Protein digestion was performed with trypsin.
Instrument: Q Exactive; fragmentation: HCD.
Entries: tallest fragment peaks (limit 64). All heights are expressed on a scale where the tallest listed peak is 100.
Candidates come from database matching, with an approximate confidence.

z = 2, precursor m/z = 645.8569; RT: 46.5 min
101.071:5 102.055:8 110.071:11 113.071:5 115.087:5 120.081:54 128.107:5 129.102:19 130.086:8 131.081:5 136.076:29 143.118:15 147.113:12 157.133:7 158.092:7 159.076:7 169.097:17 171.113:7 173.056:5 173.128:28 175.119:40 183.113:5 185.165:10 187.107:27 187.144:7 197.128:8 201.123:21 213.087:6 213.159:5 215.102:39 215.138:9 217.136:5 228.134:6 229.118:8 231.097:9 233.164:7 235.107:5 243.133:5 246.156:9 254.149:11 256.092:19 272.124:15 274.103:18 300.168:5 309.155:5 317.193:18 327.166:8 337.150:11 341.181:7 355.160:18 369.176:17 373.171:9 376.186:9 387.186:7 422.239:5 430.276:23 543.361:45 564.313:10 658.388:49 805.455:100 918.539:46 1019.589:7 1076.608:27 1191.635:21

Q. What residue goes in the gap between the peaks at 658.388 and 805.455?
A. Here the gap is 147.067, a match for phenylalanine (F) with its residue mass of 147.068.

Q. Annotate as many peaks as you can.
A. 805.46 -> y7, 120.08 -> imm(F), 658.39 -> y6, 918.54 -> y8, 543.36 -> y5, 175.12 -> y1, 215.10 -> b2, 187.11 -> a2, 1076.61 -> y10, 430.28 -> y4, 1191.64 -> y11, 201.12 -> internal-DI-CO, 256.09 -> internal-DGT-H2O, 274.10 -> internal-DGT, 355.16 -> b4-H2O, 317.19 -> y3, 272.12 -> b3, 373.17 -> b4, 376.19 -> internal-LFD, 246.16 -> y2, 215.14 -> internal-TL, 229.12 -> internal-DI, 197.13 -> internal-TL-H2O, 387.19 -> internal-DGTL, 159.08 -> internal-GT, 187.14 -> internal-TL-CO, 158.09 -> y1-NH3, 1019.59 -> y9, 131.08 -> internal-GT-CO, 300.17 -> y3-NH3, 173.06 -> internal-DG

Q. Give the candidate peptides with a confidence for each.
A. VDGTLFDILAAR
Confidence: almost certain
Not ruled out: none found

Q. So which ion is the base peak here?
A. Ion y7 is the peak at m/z 805.455: the last 7 residues (FDILAAR), charge 1+.

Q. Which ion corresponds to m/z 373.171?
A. m/z 373.171 is identified as b4, representing the first 4 residues (VDGT), charge 1+.